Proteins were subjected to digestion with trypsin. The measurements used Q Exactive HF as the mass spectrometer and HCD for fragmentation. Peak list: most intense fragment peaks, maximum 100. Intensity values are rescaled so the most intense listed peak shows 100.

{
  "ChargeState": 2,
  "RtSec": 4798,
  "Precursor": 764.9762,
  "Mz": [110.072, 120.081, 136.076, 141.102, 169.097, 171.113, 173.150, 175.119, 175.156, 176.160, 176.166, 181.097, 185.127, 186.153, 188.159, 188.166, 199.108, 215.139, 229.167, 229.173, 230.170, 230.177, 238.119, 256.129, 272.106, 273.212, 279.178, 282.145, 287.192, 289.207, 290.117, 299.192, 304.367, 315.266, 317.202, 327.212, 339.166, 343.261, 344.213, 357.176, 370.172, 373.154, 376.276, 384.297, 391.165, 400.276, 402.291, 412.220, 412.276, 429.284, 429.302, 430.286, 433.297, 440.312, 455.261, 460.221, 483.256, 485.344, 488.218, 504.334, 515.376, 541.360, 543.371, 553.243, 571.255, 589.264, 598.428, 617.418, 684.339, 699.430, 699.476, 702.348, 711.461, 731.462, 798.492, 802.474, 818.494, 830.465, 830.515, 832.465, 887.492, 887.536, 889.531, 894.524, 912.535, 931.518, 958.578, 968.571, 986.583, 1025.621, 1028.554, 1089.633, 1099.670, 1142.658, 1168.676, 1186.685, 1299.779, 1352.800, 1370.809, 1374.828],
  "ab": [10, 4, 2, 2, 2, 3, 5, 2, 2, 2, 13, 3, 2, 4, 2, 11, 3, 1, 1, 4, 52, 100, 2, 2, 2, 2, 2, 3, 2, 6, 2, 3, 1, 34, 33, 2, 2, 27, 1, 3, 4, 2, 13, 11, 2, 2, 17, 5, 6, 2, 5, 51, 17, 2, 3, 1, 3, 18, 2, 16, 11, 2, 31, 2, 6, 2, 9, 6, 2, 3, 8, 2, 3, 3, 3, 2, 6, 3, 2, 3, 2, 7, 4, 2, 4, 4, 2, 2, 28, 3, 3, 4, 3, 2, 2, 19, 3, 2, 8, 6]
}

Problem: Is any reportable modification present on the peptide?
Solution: Yes, the peptide has a TMT 6/10/11-plex tag on the N-terminus and a TMT 6/10/11-plex tag on K11.

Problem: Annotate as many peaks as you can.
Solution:
376.276	y1
433.297	y2
504.334	y3
617.418	y4
731.462	y5
818.494	y6
889.531	y7
986.583	y8
1099.670	y9
317.202	b1
430.286	b2
543.371	b3
711.461	b5
798.492	b6
912.535	b7
1025.621	b8
968.571	y8-H2O
412.276	b2-H2O
894.524	b7-H2O
289.207	a1
402.291	a2
515.376	a3
238.119	int PAS-H2O
256.129	int PAS
370.172	int PASN
483.256	int PASNL
230.170	intact tag

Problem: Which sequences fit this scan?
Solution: (+229.16)-SLLPASNLAGK(+229.16) [99%]

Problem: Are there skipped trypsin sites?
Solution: No missed cleavages.

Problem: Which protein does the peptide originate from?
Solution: Isoform 2 of Ribonucleoprotein PTB-binding 1 (RAVER1, Q8IY67-2), residues 514 to 524.